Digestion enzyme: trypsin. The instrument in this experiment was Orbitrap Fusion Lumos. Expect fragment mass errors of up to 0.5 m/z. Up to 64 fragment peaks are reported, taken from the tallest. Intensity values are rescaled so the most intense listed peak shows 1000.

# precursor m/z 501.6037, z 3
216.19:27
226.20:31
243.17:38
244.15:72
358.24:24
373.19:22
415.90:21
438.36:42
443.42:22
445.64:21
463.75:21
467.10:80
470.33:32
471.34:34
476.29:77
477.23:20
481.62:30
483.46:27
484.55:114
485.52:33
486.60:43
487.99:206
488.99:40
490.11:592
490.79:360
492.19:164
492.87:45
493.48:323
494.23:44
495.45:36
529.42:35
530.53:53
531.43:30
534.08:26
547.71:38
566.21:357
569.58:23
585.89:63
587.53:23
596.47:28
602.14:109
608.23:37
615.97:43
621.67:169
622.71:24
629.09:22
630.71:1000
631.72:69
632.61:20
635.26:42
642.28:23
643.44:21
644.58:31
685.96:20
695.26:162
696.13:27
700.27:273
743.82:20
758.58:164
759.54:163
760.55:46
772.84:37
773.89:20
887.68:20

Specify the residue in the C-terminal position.
It is lysine (K).

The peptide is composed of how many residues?
Number of residues: 13.

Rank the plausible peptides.
NEEGVVTNLFRPK
Certainty: probable

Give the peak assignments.
373.19 is b3, 438.36 is y7++, 487.99 is y8++, 566.21 is y10++, 630.71 is y11++ or b11++, 695.26 is y12++